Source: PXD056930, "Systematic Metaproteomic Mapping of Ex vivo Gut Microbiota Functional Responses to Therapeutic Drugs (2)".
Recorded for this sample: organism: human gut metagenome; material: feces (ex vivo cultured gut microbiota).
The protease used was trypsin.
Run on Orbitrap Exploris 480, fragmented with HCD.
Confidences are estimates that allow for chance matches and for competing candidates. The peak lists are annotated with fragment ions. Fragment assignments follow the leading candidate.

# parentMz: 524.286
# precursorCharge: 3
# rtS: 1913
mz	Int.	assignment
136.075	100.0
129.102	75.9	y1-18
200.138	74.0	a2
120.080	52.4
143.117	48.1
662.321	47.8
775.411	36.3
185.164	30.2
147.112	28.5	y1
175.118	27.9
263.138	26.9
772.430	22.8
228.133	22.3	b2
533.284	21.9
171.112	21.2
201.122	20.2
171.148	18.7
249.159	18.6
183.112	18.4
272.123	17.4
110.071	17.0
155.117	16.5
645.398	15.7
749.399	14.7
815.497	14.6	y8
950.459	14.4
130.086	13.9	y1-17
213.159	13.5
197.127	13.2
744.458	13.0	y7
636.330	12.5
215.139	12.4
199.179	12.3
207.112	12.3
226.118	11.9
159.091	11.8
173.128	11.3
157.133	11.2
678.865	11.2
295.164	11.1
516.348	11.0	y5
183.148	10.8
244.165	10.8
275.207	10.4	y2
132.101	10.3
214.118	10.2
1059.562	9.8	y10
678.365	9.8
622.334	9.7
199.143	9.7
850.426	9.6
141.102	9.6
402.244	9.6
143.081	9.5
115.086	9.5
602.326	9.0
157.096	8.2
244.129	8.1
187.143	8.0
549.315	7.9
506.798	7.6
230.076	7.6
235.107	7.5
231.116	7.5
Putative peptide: NLGLNDEAVEGLAKK - 0.98
Elemental formula: C67H115N19O24
Cleavages seen: 7 of 14
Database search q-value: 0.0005
Measured neutral mass: 1569.836 Da
Specificity: one end was not made by the enzyme
Order not fixed by the main ion series: N1-L2, G3-N5, D6-E7, V9-E10, G11-A13